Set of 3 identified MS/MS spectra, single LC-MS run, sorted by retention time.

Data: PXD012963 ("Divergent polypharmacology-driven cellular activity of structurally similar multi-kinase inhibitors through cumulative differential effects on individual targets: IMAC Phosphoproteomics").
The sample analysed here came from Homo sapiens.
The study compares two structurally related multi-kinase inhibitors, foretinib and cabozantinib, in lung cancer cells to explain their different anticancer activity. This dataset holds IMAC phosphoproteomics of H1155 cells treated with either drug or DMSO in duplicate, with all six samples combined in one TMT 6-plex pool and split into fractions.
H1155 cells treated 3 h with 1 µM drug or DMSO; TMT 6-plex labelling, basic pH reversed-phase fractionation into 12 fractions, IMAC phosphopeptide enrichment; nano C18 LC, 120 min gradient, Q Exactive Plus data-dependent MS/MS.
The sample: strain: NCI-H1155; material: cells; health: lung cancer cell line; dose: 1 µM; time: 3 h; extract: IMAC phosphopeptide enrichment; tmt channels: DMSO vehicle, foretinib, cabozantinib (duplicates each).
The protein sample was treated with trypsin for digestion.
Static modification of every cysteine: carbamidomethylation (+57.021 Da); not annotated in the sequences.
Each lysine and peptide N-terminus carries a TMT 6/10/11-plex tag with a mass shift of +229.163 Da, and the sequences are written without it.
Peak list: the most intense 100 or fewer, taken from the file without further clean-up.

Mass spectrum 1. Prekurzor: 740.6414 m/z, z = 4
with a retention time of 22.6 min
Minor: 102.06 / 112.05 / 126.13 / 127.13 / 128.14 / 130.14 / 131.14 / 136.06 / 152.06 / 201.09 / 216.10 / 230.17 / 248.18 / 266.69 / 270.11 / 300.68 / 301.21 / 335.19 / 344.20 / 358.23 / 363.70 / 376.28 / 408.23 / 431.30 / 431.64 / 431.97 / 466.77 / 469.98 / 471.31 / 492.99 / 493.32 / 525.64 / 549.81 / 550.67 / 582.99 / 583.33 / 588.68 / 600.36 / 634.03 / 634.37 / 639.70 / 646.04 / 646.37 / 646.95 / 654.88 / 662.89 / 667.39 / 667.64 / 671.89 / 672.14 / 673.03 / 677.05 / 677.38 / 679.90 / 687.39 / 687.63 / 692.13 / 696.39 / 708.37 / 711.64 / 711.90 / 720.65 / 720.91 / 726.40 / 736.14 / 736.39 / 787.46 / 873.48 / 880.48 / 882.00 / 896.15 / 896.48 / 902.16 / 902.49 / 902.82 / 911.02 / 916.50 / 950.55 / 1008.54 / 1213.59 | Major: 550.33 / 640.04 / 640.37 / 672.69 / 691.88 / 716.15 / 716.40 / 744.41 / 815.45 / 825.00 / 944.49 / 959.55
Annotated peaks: y1 +K = 376.28, y5^2+ = 646.95, y5^3+ = 431.64, y6^3+ +D = 469.98, y7^3+ +S(+79.97) = 525.64, y9^3+ +GD = 582.99, y12^2+ +PGD = 1008.54, y12^3+ = 672.69, b1 +A = 301.21, b2 +G = 358.23, b3 +L = 471.31, b4 +E = 600.36, b5 +S = 687.39, b6 +G = 744.41, b7 +A = 815.45, b8 +E = 944.49, b11 +PGD = 1213.59, y9-H3PO4^2+ = 825.00, y11-H3PO4^2+ = 911.02, y12-H3PO4^2+ = 959.55, b6-H2O = 726.40, a7 = 787.46, a8 = 916.50, p-H3PO4^4+ = 716.15, p-H2O^4+ = 736.14, p-NH3^4+ = 736.39, internal AE = 201.09, internal SGA = 216.10, internal PGD = 270.11, imm. E = 102.06, intact tag = 230.17, tag reporter = 126.13, tag reporter = 127.13, tag reporter = 128.14, tag reporter = 130.14, tag reporter = 131.14, y5^3+ 13C = 431.97, y9^3+ 13C = 583.33, y12^3+ 13C = 673.03, p-H3PO4^4+ 13C = 716.40
Assignment: AGLESGAEPGDGDS(+79.97)DTTKKK (high)
Precursor error: +0.2 ppm; Backbone bonds with an ion: 13 of 19; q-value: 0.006; Protein match: H/ACA ribonucleoprotein complex subunit DKC1 (DKC1, O60832); Organism: Homo sapiens; Observed mass: 2958.536 Da; Residues whose order the peaks leave open: P9-D11, G12-D13, T16-K19

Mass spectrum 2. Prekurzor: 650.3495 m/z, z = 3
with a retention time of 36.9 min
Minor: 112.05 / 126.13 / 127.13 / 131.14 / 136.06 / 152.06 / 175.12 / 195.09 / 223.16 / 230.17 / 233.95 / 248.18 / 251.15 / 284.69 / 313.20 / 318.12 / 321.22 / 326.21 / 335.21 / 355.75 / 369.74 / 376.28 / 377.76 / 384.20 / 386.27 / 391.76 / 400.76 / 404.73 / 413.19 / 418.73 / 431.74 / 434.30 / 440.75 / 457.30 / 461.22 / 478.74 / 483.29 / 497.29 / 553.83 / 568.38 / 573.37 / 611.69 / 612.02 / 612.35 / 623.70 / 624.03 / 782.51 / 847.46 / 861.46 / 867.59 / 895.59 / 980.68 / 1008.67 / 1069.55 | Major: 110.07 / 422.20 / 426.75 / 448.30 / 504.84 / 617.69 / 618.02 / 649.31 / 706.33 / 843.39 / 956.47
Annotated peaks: y1 +R = 175.12, y7 = 706.33, y8 +H = 843.39, y8^2+ = 422.20, y9 +L = 956.47, y9^2+ = 478.74, y10 +I = 1069.55, b1 +R = 386.27, b4^2+ +LS(+79.97)T = 384.20, b5^2+ +L = 440.75, b6^2+ +I = 497.29, b7^2+ +L = 553.83, y2-NH3 = 318.12, y8-H2O^2+ = 413.19, b3-H3PO4 = 568.38, b3-H3PO4^2+ = 284.69, b4-H3PO4^2+ = 335.21, b5-H3PO4 = 782.51, b5-H3PO4^2+ = 391.76, b5-H2O^2+ = 431.74, b6-H3PO4 = 895.59, b6-H3PO4^2+ = 448.30, b7-H3PO4 = 1008.67, b7-H3PO4^2+ = 504.84, b8-H3PO4^2+ = 573.37, p-H3PO4^3+ = 617.69, internal HG = 195.09, internal LH-CO = 223.16, internal LH = 251.15, imm. H = 110.07, intact tag = 230.17, tag reporter = 126.13, tag reporter = 127.13, tag reporter = 131.14, p-H3PO4^3+ 13C = 618.02
Assignment: RLS(+79.97)TLILHGGGTVCR (high)
Precursor error: -0.7 ppm; Backbone bonds with an ion: 7 of 14; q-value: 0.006; Protein match: Telomeric repeat-binding factor 2-interacting protein 1 (TERF2IP, Q9NYB0); Organism: Homo sapiens; Observed mass: 1948.027 Da; Residues whose order the peaks leave open: L2-T4, G9-C14

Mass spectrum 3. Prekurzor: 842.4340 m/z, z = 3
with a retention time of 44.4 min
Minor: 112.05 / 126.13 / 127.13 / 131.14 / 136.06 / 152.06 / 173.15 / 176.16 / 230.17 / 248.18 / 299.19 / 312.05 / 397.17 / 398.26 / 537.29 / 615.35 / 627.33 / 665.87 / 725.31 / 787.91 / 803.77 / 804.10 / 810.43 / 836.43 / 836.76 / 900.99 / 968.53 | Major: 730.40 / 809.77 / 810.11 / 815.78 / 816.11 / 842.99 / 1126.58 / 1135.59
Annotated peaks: y5 = 537.29, y9^2+ = 615.35, y10^2+ +T = 665.87, y11^2+ +E = 730.40, y12^2+ +D = 787.91, y14^2+ +LL = 900.99, b1 +S(+79.97) = 397.17, b4 +VND = 725.31, b2-H3PO4 = 398.26, b4-H3PO4 = 627.33, b7-H3PO4 = 968.53, p-H3PO4^3+ = 809.77, p-H2O^3+ = 836.43, intact tag = 230.17, tag reporter = 126.13, tag reporter = 127.13, tag reporter = 131.14, p-H3PO4^3+ 13C = 810.11, p-H3PO4^3+ 13C2 = 810.43, p-H2O^3+ 13C = 836.76
Assignment: S(+79.97)VNDLLDETSTFKPGHAR (high)
Precursor error: +2.9 ppm; Backbone bonds with an ion: 7 of 17; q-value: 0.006; Protein match: Pleckstrin homology domain-containing family M member 3 (PLEKHM3, Q6ZWE6); Organism: Homo sapiens; Observed mass: 2524.280 Da; Residues whose order the peaks leave open: V2-D4, S10-K13, P14-R18